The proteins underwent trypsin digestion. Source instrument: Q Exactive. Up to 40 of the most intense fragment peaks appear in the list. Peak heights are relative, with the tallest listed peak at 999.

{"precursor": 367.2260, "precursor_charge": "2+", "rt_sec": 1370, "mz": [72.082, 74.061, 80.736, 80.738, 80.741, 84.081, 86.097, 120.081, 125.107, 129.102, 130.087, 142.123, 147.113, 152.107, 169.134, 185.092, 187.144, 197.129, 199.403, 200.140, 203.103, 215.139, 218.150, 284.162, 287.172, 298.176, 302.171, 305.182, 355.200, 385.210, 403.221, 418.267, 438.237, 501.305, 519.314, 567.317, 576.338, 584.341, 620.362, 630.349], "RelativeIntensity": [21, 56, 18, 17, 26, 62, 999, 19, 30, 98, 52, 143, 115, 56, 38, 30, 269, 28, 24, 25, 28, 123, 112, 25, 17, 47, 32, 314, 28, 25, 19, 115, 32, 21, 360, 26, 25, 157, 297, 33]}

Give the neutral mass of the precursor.
The m/z less the proton mass (1.00728), all multiplied by 2, is 732.437 Da.

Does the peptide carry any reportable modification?
No, nothing to report.

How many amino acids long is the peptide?
It contains 7 residues.

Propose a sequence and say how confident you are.
1) LTTLSAK (prob. 99%)

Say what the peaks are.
{"T immonium": 74.06, "K-NH3 immonium": 84.08, "L/I immonium": 86.10, "y1-H2O": 129.10, "y1-NH3": 130.09, "y1": 147.11, "internal-TT-H2O": 185.09, "a2": 187.14, "b2-H2O": 197.13, "y2-H2O": 200.14, "internal-TT": 203.10, "b2": 215.14, "y2": 218.15, "y3-H2O": 287.17, "b3-H2O": 298.18, "y6-NH3++": 302.17, "y3": 305.18, "internal-TTLS": 403.22, "y4": 418.27, "y5-H2O": 501.31, "y5": 519.31, "y6": 620.36}

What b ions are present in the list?
b2.